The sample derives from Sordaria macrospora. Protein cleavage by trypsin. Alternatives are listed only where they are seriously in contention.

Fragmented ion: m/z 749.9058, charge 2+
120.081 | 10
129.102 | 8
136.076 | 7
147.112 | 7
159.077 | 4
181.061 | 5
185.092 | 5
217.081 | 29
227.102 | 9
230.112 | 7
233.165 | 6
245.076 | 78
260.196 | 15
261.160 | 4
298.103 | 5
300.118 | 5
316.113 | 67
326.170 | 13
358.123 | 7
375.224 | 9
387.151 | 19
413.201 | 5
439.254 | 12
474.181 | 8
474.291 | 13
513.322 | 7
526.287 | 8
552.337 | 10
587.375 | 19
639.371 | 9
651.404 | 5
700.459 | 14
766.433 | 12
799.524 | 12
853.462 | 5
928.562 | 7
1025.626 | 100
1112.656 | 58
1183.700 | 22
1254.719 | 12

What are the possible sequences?
#1 DEAASPEVIIVDLK | confident, 99%

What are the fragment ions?
y1-H2O (129.10), y1 (147.11), AS internal (159.08), SP internal (185.09), a2 (217.08), PE internal (227.10), AAS internal (230.11), b2 (245.08), y2 (260.20), b3-H2O (298.10), b3 (316.11), PEV internal (326.17), y3 (375.22), b4 (387.15), SPEV internal (413.20), PEVI internal (439.25), b5 (474.18), y4 (474.29), PEVII internal (552.34), y5 (587.38), PEVIIV internal (651.40), y6 (700.46), y7 (799.52), y8 (928.56), y9 (1025.63), y10 (1112.66), y11 (1183.70), y12 (1254.72)

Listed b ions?
b2, b3, b4 and b5.